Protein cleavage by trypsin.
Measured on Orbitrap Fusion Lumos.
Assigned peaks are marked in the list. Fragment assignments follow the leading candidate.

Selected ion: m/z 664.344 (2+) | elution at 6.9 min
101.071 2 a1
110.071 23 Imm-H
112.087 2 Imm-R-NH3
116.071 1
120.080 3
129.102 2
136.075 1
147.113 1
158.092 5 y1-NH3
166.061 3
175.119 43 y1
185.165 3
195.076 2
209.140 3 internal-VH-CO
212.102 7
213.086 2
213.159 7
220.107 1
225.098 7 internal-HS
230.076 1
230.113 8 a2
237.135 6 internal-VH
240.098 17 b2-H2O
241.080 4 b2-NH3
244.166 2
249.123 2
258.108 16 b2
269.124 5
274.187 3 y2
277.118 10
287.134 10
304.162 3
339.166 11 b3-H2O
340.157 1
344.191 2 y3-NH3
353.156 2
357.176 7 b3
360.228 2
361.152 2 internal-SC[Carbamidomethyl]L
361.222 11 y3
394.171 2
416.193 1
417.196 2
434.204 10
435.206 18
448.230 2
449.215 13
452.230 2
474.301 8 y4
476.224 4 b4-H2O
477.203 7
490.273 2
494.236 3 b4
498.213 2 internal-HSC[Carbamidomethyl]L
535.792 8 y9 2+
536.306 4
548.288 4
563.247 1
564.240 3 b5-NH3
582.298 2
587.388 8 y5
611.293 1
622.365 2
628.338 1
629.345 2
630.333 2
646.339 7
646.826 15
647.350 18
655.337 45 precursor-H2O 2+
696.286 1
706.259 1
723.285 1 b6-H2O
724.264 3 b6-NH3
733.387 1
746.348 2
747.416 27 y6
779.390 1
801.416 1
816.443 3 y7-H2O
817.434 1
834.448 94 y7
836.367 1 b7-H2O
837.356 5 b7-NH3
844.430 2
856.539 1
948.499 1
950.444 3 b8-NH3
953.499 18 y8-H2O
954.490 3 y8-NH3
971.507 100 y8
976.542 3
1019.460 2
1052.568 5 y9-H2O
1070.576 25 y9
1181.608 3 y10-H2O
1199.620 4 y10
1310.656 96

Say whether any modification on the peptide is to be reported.
Yes. The peptide carries the following: carbamidomethylation on C6.

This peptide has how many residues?
11 residues.

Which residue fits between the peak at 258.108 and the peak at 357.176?
A gap of 99.068 fits valine (V), residue mass 99.068.

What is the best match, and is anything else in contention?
{"QEVHSC[Carbamidomethyl]LLSVR": "confident"}